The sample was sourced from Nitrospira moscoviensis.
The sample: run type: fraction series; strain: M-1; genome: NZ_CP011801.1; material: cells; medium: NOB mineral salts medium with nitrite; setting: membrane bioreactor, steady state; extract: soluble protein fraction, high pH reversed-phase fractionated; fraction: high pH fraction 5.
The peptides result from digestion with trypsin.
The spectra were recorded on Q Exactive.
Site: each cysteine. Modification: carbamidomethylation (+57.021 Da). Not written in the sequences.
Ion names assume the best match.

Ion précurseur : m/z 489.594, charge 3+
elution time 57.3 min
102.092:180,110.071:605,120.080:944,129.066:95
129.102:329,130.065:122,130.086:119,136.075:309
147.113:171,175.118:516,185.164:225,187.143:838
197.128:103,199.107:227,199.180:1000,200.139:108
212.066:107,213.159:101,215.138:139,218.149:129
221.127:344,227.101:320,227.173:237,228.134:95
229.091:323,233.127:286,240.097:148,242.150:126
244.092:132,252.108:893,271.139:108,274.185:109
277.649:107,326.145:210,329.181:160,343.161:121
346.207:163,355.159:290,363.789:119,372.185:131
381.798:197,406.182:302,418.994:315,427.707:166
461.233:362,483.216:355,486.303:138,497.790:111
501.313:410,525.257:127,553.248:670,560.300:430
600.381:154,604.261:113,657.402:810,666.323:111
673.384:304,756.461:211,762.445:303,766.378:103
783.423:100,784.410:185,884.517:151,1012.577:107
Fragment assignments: 110.071 is imm. H, 120.080 is imm. F, 129.102 is y_1-18, 130.086 is y_1-17, 147.113 is y_1, 200.139 is y_2-18, 218.149 is y_2, 252.108 is b_2, 329.181 is y_3-17, 343.161 is VDQ internal, 346.207 is y_3, 406.182 is b_4, 461.233 is y_4, 525.257 is a_5, 553.248 is b_5, 560.300 is y_5, 673.384 is y_6, 783.423 is y_7-18, 784.410 is y_7-17
Possible sequences:
  HNPGFLQLVDQAK (confident)
Share of listed intensity explained: 37%; Cleavages seen: 9 of 12; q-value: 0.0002; Protein match: Rhodanese-like protein (NITMOv2_1688, A0A0K2GAY3); Organism: Nitrospira moscoviensis; Stretches of unproven order: H1-N2, P3-G4, L6-Q7